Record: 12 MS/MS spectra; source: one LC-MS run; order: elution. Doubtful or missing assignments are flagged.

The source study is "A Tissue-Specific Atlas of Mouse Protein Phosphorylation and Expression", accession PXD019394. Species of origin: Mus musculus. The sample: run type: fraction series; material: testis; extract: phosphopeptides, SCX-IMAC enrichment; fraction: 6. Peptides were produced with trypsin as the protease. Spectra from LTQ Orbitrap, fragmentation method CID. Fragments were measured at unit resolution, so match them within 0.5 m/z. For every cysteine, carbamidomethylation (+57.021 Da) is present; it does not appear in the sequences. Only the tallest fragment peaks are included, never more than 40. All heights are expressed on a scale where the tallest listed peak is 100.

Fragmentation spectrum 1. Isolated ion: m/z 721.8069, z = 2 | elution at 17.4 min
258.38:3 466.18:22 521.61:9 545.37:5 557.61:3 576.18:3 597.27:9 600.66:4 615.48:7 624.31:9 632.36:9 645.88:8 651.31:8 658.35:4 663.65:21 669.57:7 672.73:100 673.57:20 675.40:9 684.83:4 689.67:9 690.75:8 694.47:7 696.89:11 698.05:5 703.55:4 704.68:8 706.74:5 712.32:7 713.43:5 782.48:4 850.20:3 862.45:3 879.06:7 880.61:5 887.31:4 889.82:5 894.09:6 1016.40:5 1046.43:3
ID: AVQEKSS(+79.97)S(+79.97)PPPR
Conf.: weak
Alternatives: AVQEKS(+79.97)SS(+79.97)PPPR (weak)
Positional isomers that this scan does not fully resolve.
Source protein: Thyroid hormone receptor-associated protein 3 (Thrap3, Q569Z6)
Measured neutral mass: 1441.599 Da
Assigned peaks for the first candidate: {"466.18": "y4", "672.73": "prec-H3PO4^2+", "712.32": "b7-H3PO4", "887.31": "y7"}

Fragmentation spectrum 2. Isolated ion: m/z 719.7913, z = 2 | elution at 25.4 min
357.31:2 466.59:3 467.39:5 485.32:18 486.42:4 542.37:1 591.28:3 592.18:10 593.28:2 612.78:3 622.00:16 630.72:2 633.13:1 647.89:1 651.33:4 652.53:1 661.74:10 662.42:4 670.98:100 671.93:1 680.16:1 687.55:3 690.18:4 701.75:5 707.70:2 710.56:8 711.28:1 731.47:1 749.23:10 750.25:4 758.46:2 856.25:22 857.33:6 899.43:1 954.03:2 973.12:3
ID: SGIAHGS(+79.97)PS(+79.97)PPGSK
Conf.: strong
Chemical formula: C54H89N17O25P2
Precursor mass error: -0.7 ppm
Intensity explained: 74%
Cleavages seen: 4 of 13
Source protein: TOX high mobility group box family member 2 (Tox2, A2A472)
Measured neutral mass: 1437.568 Da
Assigned peaks: {"485.32": "y5", "486.42": "y5 iso1", "591.28": "y11^2+", "592.18": "b7-H3PO4", "593.28": "b7-H3PO4 iso1", "651.33": "y7-H3PO4", "670.98": "prec-H3PO4^2+", "690.18": "b7", "710.56": "prec-H2O^2+", "749.23": "y7", "750.25": "y7 iso1", "856.25": "b9-H3PO4", "857.33": "b9-H3PO4 iso1", "973.12": "y9"}

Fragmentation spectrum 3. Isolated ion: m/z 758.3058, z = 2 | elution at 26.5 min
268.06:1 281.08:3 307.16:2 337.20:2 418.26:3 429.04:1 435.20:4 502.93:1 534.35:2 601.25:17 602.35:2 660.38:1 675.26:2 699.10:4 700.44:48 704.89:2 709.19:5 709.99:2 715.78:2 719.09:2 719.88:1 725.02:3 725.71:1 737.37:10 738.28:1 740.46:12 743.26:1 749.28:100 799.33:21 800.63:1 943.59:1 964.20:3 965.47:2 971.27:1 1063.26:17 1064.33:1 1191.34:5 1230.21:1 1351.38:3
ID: ERS(+79.97)PS(+79.97)PPAVQCK
Conf.: very strong
Chemical formula: C56H96N18O25P2S
Precursor mass error: -1.3 ppm
Intensity explained: 55%
Cleavages seen: 3 of 11
Source protein: Genetic suppressor element 1 (Gse1, Q3U3C9)
Measured neutral mass: 1514.597 Da
Assigned peaks: {"307.16": "y2", "418.26": "y3-NH3", "534.35": "y4", "699.10": "b5-H2O", "749.28": "prec-H2O^2+", "799.33": "y7", "964.20": "b8-H2O", "965.47": "y9-H3PO4", "1063.26": "y9 or b9-H2O", "1191.34": "b10-H2O", "1351.38": "b11-H2O"}

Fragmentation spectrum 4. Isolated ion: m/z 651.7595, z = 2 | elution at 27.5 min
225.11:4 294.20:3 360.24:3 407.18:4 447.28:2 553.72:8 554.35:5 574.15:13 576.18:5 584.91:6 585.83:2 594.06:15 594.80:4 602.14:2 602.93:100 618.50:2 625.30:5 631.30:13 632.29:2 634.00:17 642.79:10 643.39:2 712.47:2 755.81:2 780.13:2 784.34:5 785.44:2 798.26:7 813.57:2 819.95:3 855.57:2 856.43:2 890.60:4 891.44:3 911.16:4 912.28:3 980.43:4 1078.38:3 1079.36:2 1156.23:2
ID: SHS(+79.97)LS(+79.97)PSSVNK
Conf.: strong
Chemical formula: C47H81N15O24P2
Precursor mass error: -0.7 ppm
Intensity explained: 61%
Cleavages seen: 5 of 10
Source protein: Centrosomal protein of 95 kDa (Cep95, Q8BVV7)
Measured neutral mass: 1301.504 Da
Assigned peaks: {"225.11": "b2", "294.20": "b3-H3PO4", "360.24": "y3", "407.18": "b4-H3PO4", "447.28": "y4", "574.15": "b5-H3PO4", "602.93": "prec-H3PO4^2+", "631.30": "y6", "632.29": "y6 iso1", "642.79": "prec-H2O^2+", "798.26": "y7", "980.43": "y9-H3PO4", "1078.38": "y9", "1079.36": "y9 iso1"}

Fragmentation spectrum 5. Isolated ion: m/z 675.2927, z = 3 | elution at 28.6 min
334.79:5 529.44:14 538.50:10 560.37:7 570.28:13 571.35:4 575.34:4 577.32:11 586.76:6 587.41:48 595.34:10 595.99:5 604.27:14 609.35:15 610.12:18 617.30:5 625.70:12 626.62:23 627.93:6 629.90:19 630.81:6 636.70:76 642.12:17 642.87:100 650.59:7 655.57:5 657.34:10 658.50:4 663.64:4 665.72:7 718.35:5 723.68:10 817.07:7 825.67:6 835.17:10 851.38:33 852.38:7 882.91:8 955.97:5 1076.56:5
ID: LEQHSQQPQLS(+79.97)PATS(+79.97)GR
Conf.: moderate
Alternatives: LEQHSQQPQLS(+79.97)PAT(+79.97)SGR (very weak)
Positional isomers that this scan does not fully resolve.
Source protein: Torsin-1A-interacting protein 1 (Tor1aip1, Q921T2)
Measured neutral mass: 2022.856 Da
Assigned peaks for the first candidate: {"334.79": "y6^2+", "570.28": "y6-H3PO4", "577.32": "b5-H2O", "587.41": "y10^2+", "595.34": "b5 or b10^2+", "629.90": "b11-H3PO4^2+", "642.87": "prec-H3PO4^3+", "718.35": "b12-H2O^2+", "835.17": "y7", "851.38": "b7", "852.38": "b7 iso1", "955.97": "y16^2+"}

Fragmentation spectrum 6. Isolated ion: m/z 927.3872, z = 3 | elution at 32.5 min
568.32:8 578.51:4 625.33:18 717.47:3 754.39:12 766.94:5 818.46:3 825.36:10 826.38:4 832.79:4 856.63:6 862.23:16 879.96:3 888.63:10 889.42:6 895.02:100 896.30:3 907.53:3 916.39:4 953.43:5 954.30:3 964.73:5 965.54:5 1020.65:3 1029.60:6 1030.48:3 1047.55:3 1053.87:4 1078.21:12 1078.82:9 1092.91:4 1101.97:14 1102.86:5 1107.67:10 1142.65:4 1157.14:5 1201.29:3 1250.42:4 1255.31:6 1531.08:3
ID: LPAPAKPEQDS(+79.97)DSDS(+79.97)EGAAEGPAGAPR
Conf.: very weak
Alternatives: LPAPAKPEQDSDS(+79.97)DS(+79.97)EGAAEGPAGAPR (very weak); LPAPAKPEQDS(+79.97)DS(+79.97)DSEGAAEGPAGAPR (very weak)
Positional isomers that this scan does not fully resolve.
Source protein: NFATC2-interacting protein (Nfatc2ip, O09130)
Measured neutral mass: 2779.140 Da
Assigned peaks for the first candidate: {"568.32": "y6", "578.51": "b6", "625.33": "y7", "754.39": "y8", "818.46": "y17-H3PO4^2+", "825.36": "y9", "826.38": "y9 iso1", "895.02": "prec-H3PO4^3+", "896.30": "y10", "953.43": "y11", "954.30": "y11 iso1", "1047.55": "b10", "1078.21": "b20^2+", "1092.91": "y21-H2O^2+", "1101.97": "y21^2+"}

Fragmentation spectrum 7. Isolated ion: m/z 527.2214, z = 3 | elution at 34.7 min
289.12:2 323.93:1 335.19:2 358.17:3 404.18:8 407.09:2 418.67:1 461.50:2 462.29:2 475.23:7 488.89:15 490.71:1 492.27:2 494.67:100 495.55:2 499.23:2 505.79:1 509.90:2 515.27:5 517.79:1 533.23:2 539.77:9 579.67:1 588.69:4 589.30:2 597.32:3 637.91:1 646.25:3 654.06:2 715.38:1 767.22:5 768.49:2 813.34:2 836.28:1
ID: RSS(+79.97)VSGIS(+79.97)LEDNR
Conf.: weak
Alternatives: RS(+79.97)SVSGIS(+79.97)LEDNR (weak); RSSVS(+79.97)GIS(+79.97)LEDNR (very weak)
Positional isomers that this scan does not fully resolve.
Source protein: PDZ and LIM domain protein 4 (Pdlim4, P70271)
Measured neutral mass: 1578.642 Da
Assigned peaks for the first candidate: {"358.17": "y6-H3PO4^2+", "404.18": "y3", "407.09": "y6^2+", "475.23": "b9-H3PO4^2+", "494.67": "prec-H3PO4^3+", "539.77": "b10-H3PO4^2+", "588.69": "b10^2+", "767.22": "b7", "813.34": "y6", "836.28": "b8-H3PO4"}

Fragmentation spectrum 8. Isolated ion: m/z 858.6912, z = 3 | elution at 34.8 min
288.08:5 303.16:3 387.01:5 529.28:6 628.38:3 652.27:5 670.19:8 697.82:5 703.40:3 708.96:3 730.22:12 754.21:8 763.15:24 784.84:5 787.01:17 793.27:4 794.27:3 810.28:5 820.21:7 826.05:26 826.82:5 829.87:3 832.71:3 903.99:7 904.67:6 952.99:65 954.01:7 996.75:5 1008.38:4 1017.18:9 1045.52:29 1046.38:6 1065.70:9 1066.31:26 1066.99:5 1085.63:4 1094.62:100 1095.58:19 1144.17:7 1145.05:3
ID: SEAVGPEPGS(+79.97)S(+79.97)GEETSDAVVPEKR
Conf.: very weak
Alternatives: SEAVGPEPGSS(+79.97)GEETS(+79.97)DAVVPEKR (very weak); SEAVGPEPGS(+79.97)SGEETS(+79.97)DAVVPEKR (very weak); SEAVGPEPGSS(+79.97)GEET(+79.97)SDAVVPEKR (very weak)
Positional isomers that this scan does not fully resolve.
Measured neutral mass: 2573.052 Da
Assigned peaks for the first candidate: {"288.08": "b3", "303.16": "y2", "387.01": "b4", "529.28": "y4", "628.38": "y5", "652.27": "b7-H2O", "670.19": "b7", "708.96": "y13^2+", "730.22": "y20^3+", "754.21": "y22-H3PO4^3+", "763.15": "y21^3+", "826.05": "prec-H3PO4^3+", "903.99": "y17-H3PO4^2+", "952.99": "y17^2+", "1017.18": "y18^2+ or y19-H3PO4^2+", "1045.52": "y20-H3PO4^2+", "1066.31": "y19^2+", "1094.62": "y20^2+", "1144.17": "y21^2+"}

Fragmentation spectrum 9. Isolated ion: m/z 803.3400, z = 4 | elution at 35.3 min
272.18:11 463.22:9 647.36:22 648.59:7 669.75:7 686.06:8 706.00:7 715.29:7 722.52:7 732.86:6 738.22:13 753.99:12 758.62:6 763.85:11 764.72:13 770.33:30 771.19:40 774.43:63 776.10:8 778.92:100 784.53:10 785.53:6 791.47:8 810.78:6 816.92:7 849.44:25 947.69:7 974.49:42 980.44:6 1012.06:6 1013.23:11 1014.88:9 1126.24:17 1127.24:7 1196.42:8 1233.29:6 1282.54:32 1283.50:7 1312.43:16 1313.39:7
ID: AAKPCPTEAS(+79.97)PPAASPSGDSS(+79.97)PPATAPYDPR
Conf.: weak
Alternatives: AAKPCPTEASPPAAS(+79.97)PSGDSS(+79.97)PPATAPYDPR (very weak)
Positional isomers that this scan does not fully resolve.
Measured neutral mass: 3209.331 Da
Assigned peaks for the first candidate: {"272.18": "y2", "647.36": "y5", "669.75": "y12^2+", "715.29": "b14^2+", "758.62": "b16-H3PO4^2+", "778.92": "prec-H3PO4^4+", "980.44": "b20^2+", "1014.88": "b21-H3PO4^2+", "1196.42": "b24^2+", "1282.54": "b26^2+"}

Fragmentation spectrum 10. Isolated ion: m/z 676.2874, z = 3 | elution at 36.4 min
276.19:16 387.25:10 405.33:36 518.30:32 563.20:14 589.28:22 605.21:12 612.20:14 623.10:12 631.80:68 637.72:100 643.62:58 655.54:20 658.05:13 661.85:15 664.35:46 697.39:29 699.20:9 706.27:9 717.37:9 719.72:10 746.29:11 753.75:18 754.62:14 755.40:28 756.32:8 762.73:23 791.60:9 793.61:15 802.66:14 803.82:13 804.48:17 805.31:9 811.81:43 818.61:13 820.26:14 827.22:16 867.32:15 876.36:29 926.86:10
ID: SRS(+79.97)QSSTS(+79.97)LESQALETR
Conf.: very weak
Alternatives: SRSQS(+79.97)STS(+79.97)LESQALETR (very weak); SRSQSS(+79.97)TS(+79.97)LESQALETR (very weak); S(+79.97)RSQSSTS(+79.97)LESQALETR (very weak)
Positional isomers that this scan does not fully resolve.
Measured neutral mass: 2025.840 Da
Assigned peaks for the first candidate: {"276.19": "y2", "387.25": "y3-H2O", "405.33": "y3", "518.30": "y4", "563.20": "b10-H3PO4^2+", "589.28": "y5", "612.20": "b10^2+", "643.62": "prec-H3PO4^3+", "658.05": "y11^2+", "706.27": "b13-H3PO4^2+", "717.37": "y6", "719.72": "b12^2+", "746.29": "b13-H2O^2+", "755.40": "b13^2+", "804.48": "y7", "805.31": "y7 iso1", "811.81": "b14^2+", "867.32": "b15-H2O^2+", "876.36": "b15^2+", "926.86": "b16^2+"}

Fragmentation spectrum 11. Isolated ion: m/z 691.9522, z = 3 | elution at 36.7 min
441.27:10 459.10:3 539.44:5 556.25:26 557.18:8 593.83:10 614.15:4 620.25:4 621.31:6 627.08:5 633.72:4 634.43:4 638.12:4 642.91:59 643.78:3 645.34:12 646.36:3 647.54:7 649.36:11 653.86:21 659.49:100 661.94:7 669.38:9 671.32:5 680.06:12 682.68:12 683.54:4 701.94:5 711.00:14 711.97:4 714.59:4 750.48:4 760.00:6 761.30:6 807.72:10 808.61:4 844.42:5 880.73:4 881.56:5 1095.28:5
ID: SKGNS(+79.97)PSCQS(+79.97)PDLPGINR
Conf.: weak
Alternatives: S(+79.97)KGNSPSCQS(+79.97)PDLPGINR (very weak); SKGNS(+79.97)PS(+79.97)CQSPDLPGINR (very weak); SKGNSPS(+79.97)CQS(+79.97)PDLPGINR (very weak)
Positional isomers that this scan does not fully resolve.
Measured neutral mass: 2072.835 Da
Assigned peaks for the first candidate: {"441.27": "y4-H2O or y8^2+", "459.10": "y4", "556.25": "y5", "557.18": "y5 iso1", "659.49": "prec-H3PO4^3+", "669.38": "y6", "711.00": "b13-H3PO4^2+", "881.56": "y8", "1095.28": "b10-H3PO4"}

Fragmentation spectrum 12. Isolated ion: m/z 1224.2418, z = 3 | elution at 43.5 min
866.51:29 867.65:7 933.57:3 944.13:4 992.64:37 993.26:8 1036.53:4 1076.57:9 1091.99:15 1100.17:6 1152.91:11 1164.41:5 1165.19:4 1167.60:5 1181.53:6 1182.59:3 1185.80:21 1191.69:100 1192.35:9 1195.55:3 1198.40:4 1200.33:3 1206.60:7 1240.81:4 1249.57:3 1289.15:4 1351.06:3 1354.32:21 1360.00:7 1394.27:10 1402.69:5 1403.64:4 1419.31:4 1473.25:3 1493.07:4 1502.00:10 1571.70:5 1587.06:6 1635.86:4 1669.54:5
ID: ITSVS(+79.97)TGNLCTEEQSPPPRPEAYPIPTQTYTR
Conf.: weak
Alternatives: ITSVST(+79.97)GNLCTEEQSPPPRPEAYPIPTQTYTR (very weak); ITS(+79.97)VSTGNLCTEEQSPPPRPEAYPIPTQTYTR (very weak); IT(+79.97)SVSTGNLCTEEQSPPPRPEAYPIPTQTYTR (very weak)
Positional isomers that this scan does not fully resolve.
Source protein: Afadin (Afdn, Q9QZQ1)
Measured neutral mass: 3669.704 Da
Assigned peaks for the first candidate: {"866.51": "y7", "867.65": "y7 iso1", "944.13": "y16^2+", "992.64": "y17^2+", "1076.57": "y9", "1100.17": "y19^2+", "1152.91": "y30^3+", "1167.60": "b22-H3PO4^2+", "1191.69": "prec-H3PO4^3+", "1354.32": "b25-H3PO4^2+", "1394.27": "b25-H2O^2+", "1402.69": "b26-H3PO4^2+", "1473.25": "y25^2+", "1502.00": "y26^2+ or b27^2+", "1635.86": "y28^2+"}